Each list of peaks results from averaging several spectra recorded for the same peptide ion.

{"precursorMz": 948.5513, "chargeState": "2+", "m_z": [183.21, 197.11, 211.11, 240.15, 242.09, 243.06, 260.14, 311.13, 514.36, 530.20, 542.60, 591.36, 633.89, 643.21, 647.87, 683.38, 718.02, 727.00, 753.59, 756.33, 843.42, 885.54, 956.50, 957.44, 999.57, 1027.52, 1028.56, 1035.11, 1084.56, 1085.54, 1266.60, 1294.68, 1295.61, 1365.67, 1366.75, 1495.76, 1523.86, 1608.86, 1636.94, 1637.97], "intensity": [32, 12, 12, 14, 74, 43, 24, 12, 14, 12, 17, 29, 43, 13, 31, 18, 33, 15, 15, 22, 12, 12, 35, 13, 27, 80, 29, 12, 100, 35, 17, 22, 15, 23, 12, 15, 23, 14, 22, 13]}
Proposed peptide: RPFEILSLAGPIASALQI
Assignment confidence: firm, 99%
Modified residues: none; Backbone bonds with an ion: 14 of 17; Residues whose order the peaks leave open: R1-F3, Q17-I18
Ions assigned: y2-H2O (242.09), y2 (260.14), b9^2+ or y5-NH3 (514.36), b4 (530.20), b11^2+ (591.36), b5 (643.21), b12^2+ (647.87), b13^2+ (683.38), b14-H2O^2+ (718.02), b14^2+ (727.00), b6 (756.33), b7 (843.42), b8 (956.50), b8 iso1 (957.44), a9 (999.57), b9 (1027.52), b9 iso1 (1028.56), b10 (1084.56), b10 iso1 (1085.54), b12 (1294.68), b12 iso1 (1295.61), b13 (1365.67), y14 (1366.75), y15 (1495.76), b15 (1523.86), a16 (1608.86), b16 (1636.94), b16 iso1 (1637.97)

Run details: Origin (species): Zea mays. MS2 fragmentation method: HCD. Fragment masses are of low resolution, good to about 0.5 m/z.